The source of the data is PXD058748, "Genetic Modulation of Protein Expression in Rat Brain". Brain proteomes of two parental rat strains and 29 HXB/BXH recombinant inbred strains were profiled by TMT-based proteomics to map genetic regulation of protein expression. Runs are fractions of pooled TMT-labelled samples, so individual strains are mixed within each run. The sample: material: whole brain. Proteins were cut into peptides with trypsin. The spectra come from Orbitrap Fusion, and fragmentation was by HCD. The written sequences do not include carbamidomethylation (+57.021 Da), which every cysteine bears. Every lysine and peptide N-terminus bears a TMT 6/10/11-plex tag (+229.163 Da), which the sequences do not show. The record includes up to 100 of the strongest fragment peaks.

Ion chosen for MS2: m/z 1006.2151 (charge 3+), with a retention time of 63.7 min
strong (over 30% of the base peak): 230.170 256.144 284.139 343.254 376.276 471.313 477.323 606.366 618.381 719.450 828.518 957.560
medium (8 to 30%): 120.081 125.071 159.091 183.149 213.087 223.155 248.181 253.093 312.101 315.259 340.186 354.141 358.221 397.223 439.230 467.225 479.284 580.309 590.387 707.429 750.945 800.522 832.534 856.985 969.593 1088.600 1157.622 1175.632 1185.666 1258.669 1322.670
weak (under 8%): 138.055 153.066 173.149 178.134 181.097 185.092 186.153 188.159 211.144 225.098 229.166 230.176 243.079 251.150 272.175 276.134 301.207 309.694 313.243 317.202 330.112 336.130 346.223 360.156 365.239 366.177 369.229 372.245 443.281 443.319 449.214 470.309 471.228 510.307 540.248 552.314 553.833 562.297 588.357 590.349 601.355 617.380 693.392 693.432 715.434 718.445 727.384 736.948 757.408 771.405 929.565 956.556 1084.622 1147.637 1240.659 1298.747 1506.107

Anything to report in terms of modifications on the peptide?
Reportable modification: yes; oxidation on M9.

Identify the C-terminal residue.
Lysine (K).

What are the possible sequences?
IQFPIEMSM[+15.9949]PWILTDHILETK
Estimated probability: 99%
Close rivals: -

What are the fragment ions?
618.381 is b_3 | 230.170 is tag ion | 471.313 is b_2 | 719.450 is y_4 | 957.560 is b_6 | 284.139 is int(PW) | 256.144 is int(PW-CO) | 828.518 is b_5 | 343.254 is b_1 | 376.276 is y_1 | 477.323 is y_2 | 606.366 is y_3 | 1088.600 is b_7 | 590.387 is a_3 | 315.259 is a_1 | 1175.632 is b_8 | 340.186 is int(PIE) | 832.534 is y_5 | 969.593 is y_6 | 354.141 is int(TDH) | 1157.622 is b_8-H2O | 467.225 is int(LTDH) | 1258.669 is b_9-CH4SO | 120.081 is F immonium | 183.149 is int(PI-CO) | 223.155 is int(HI-CO) | 159.091 is W immonium | 253.093 is int(DH) | 397.223 is int(PWI) | 1185.666 is y_8 | 1322.670 is b_9 | 800.522 is a_5 | 929.565 is a_6 | 211.144 is int(PI) | 588.357 is y_3-H2O | 336.130 is int(TDH-H2O) | 443.319 is a_2 | 225.098 is int(DH-CO) | 1298.747 is y_9 | 1084.622 is y_7 | 1147.637 is a_8 | 366.177 is int(DHI) | 715.434 is b_4 | 251.150 is int(HI) | 510.307 is int(PWIL) | 276.134 is int(QF) | 601.355 is b_3-NH3 | 471.228 is int(PIEM)